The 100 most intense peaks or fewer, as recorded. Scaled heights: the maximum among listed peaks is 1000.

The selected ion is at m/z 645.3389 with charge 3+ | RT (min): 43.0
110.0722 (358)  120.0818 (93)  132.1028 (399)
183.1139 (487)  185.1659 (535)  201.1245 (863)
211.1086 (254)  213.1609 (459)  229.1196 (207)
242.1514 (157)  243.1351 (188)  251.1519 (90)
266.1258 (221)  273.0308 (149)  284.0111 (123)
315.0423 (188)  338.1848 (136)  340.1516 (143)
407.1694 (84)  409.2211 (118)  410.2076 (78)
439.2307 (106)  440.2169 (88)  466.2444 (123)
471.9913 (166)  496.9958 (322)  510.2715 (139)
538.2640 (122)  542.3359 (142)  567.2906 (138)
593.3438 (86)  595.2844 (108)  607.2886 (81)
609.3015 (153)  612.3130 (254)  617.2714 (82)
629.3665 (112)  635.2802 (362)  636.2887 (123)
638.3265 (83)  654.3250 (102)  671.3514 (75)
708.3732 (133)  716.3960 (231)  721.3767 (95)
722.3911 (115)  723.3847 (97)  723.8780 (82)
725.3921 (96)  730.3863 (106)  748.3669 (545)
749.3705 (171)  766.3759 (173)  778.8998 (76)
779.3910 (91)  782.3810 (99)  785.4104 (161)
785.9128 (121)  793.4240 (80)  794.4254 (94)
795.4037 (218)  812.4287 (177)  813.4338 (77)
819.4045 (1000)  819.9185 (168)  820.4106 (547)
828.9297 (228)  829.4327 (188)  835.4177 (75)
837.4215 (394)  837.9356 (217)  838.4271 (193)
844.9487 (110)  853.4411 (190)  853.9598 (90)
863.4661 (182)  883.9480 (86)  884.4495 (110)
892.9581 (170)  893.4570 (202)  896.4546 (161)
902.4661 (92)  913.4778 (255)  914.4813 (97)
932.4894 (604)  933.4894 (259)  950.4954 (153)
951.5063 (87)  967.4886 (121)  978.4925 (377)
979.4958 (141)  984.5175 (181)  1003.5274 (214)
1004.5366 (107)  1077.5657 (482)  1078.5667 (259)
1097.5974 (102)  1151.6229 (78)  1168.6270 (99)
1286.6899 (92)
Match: EVEASHLALATSIHQSQL (prob. 0.99)
Mods: none; Elemental formula: C83H136N24O29; Bonds covered: 12 of 17; Organism: Homo sapiens; Observed mass: 1932.995 Da
Ions assigned:
- 132.1028: y1
- 612.3130: y5
- 725.3921: y6
- 812.4287: y7
- 913.4778: y8
- 984.5175: y9
- 1097.5974: y10
- 1168.6270: y11
- 853.4411: y16^2
- 229.1196: b2
- 766.3759: b7
- 837.4215: b8
- 950.4954: b9
- 730.3863: b14^2
- 794.4254: b15^2
- 837.9356: b16^2
- 242.1514: y2-H2O
- 243.1351: y2-NH3
- 595.2844: y5-NH3
- 708.3732: y6-NH3
- 795.4037: y7-NH3
- 896.4546: y8-NH3
- 967.4886: y9-NH3
- 1151.6229: y11-NH3
- 844.9487: y16-NH3^2
- 211.1086: b2-H2O
- 340.1516: b3-H2O
- 635.2802: b6-H2O
- 748.3669: b7-H2O
- 819.4045: b8-H2O
- 410.2076: b8-H2O^2
- 932.4894: b9-H2O
- 1003.5274: b10-H2O
- 721.3767: b14-H2O^2
- 785.4104: b15-H2O^2
- 828.9297: b16-H2O^2
- 892.9581: b17-H2O^2
- 201.1245: a2
- 251.1519: internal-HL
- 266.1258: internal-HQ
- 338.1848: internal-SHL
- 409.2211: internal-ASHL
- 439.2307: internal-TSIH
- 466.2444: internal-SIHQ
- 110.0722: immonium H
- 636.2887: b6-H2O iso1
- 749.3705: b7-H2O iso1
- 785.9128: b15-H2O^2 iso1
- 813.4338: y7 iso1
- 820.4106: b8-H2O iso1
- 829.4327: b16-H2O^2 iso1
- 838.4271: b8 iso1
- 893.4570: b17-H2O^2 iso1
- 914.4813: y8 iso1
- 933.4894: b9-H2O iso1
- 951.5063: b9 iso1
- 1004.5366: b10-H2O iso1

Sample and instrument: Species: Homo sapiens. Fragmentation by HCD.